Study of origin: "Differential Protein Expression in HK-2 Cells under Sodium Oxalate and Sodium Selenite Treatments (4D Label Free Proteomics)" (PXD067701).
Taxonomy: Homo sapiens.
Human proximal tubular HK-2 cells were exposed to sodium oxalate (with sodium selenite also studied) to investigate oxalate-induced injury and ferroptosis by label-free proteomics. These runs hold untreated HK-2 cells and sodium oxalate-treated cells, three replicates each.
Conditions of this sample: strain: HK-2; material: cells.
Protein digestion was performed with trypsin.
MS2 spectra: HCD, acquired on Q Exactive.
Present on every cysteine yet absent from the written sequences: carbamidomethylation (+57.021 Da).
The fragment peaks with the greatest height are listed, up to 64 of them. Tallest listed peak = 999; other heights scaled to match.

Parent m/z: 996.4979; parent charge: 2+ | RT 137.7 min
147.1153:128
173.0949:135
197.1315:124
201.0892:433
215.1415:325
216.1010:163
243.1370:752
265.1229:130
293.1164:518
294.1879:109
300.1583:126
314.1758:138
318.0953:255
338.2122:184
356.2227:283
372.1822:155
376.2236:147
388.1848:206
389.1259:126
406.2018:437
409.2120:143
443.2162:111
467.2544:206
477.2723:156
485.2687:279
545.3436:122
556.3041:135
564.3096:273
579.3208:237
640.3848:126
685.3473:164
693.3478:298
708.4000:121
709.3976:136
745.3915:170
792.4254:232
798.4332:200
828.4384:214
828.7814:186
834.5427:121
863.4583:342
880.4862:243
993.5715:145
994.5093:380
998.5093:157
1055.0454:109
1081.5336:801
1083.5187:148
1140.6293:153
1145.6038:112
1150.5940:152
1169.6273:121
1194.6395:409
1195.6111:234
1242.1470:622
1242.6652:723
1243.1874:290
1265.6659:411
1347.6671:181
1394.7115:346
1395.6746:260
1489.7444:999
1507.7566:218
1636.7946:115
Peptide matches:
#1 SDDAFNTTFISTIGIDFK (confidence 90%)
Modified residues: none; Elemental formula: C90H134N20O31; Error: +14.5 ppm; Explained intensity: 12%; Protein match: Ras-related protein Rab-10 (RAB10, P61026); Residues: 30-47; Neutral mass: 1990.981 Da; Specificity: one end was not made by the enzyme
Interpreted peaks:
* 863.4583 = y8-NH3
* 1395.6746 = b13-H2O
* 318.0953 = b3
* 880.4862 = y8
* 579.3208 = y5
* 1140.6293 = y10
* 993.5715 = y9
* 409.2120 = y3
* 147.1153 = y1
* 294.1879 = y2